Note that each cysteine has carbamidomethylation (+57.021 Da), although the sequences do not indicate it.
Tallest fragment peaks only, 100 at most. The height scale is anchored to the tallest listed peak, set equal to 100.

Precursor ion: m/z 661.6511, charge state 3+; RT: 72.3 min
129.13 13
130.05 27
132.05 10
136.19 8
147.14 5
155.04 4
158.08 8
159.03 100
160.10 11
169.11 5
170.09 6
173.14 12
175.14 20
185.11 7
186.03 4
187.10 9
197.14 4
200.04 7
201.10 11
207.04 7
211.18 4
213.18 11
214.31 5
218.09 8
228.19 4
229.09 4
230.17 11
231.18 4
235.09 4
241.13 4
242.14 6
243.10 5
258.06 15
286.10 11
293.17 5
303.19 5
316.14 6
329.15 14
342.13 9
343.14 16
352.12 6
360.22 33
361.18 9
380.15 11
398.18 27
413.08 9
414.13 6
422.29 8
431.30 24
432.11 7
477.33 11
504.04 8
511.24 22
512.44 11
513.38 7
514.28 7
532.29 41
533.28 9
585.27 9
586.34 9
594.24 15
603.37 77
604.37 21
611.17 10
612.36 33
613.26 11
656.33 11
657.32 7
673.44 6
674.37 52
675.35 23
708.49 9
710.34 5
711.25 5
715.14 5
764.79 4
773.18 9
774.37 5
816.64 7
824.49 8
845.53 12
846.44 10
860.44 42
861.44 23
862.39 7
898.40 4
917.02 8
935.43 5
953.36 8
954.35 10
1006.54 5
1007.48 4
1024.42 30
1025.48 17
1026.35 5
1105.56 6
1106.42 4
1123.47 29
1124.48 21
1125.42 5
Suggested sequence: EMHLTPDEAVWAATAGGAR (0.99)
Modifications: none; Intensity explained: 61%; Cleavages seen: 14 of 18; Protein match: Imidazolonepropionase (hutI, A0QRN6); Protein's organism: Mycolicibacterium smegmatis
Annotated peaks: {"159.03": "W immonium", "603.37": "y_7+", "674.37": "y_8+", "860.44": "y_9+", "532.29": "y_6+", "612.36": "b_5+", "360.22": "y_4+", "1024.42": "b_9+", "1123.47": "b_10+", "398.18": "b_3+", "431.30": "y_5+", "675.35": "y_8+ 13C", "861.44": "y_9+ 13C", "511.24": "b_4+", "1124.48": "b_10+ 13C", "604.37": "y_7+ 13C", "175.14": "y_1+", "1025.48": "b_9+ 13C", "343.14": "y_4-NH3+", "594.24": "b_5-H2O+", "613.26": "b_5+ 13C", "380.15": "b_3-H2O+", "477.33": "b_8++", "361.18": "y_4+ 13C", "533.28": "y_6+ 13C", "586.34": "y_7-NH3+", "953.36": "b_8+", "158.08": "y_1-NH3+", "824.49": "b_7+", "432.11": "y_5+ 13C", "1105.56": "b_10-H2O+", "303.19": "y_3+", "935.43": "b_8-H2O+", "228.19": "y_2-H2O+", "1106.42": "b_10-H2O+ 13C"}

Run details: Sample origin: Mycolicibacterium smegmatis. The sample: material: whole cells; medium: Middlebrook 7H9; time: mid-exponential phase (OD600 0.8); genotype: wild type. For digestion, trypsin was used. MS instrument: Orbitrap Fusion. Fragment tolerance: 0.5 m/z.